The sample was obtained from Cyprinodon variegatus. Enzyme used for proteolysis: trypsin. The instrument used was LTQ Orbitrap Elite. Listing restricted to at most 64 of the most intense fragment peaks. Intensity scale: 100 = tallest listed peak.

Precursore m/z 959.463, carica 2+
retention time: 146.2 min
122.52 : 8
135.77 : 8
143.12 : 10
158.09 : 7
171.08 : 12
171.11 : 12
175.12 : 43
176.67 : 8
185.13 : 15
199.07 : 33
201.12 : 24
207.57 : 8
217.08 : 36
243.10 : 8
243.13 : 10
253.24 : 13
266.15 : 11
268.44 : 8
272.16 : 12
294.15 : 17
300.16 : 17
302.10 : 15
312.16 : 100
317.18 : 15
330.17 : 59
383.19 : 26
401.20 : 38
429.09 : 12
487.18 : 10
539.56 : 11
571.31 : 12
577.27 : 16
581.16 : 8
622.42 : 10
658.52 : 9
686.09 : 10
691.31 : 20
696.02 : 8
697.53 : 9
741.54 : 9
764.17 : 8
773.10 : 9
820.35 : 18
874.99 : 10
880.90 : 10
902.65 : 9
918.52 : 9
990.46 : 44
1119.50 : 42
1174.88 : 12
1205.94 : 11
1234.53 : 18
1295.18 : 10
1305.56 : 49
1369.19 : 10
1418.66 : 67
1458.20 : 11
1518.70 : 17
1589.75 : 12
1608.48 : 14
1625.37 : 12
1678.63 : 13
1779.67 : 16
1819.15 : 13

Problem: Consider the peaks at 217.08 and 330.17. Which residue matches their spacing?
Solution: Subtraction gives 113.09, which matches the residue mass of leucine or isoleucine (L/I) (113.08).

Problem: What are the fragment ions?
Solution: 175.12: y1 +R, 577.27: y4 +SWE, 691.31: y5 +N, 820.35: y6 +E, 990.46: y8 +GL, 1119.50: y9 +E, 1234.53: y10 +D, 1305.56: y11 +A, 1418.66: y12 +L, 217.08: b2 +ES, 330.17: b3 +L, 401.20: b4 +A, 158.09: y1-17, 199.07: b2-18, 312.16: b3-18, 383.19: b4-18, 143.12: int. AV-28, 171.11: int. AV, 185.13: int. LA, 201.12: int. SL, 243.13: int. LE, 272.16: int. SLA, 300.16: int. LAD, 302.10: int. DEG

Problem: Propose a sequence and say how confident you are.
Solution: ESLAVLADEGLENSWER
Est. probability: 0.99
Alternatives: none

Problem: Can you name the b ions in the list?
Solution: b2, b3 and b4.

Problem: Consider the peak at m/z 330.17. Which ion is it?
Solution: m/z 330.17, ion b3, the first 3 residues (ESL), charge 1+.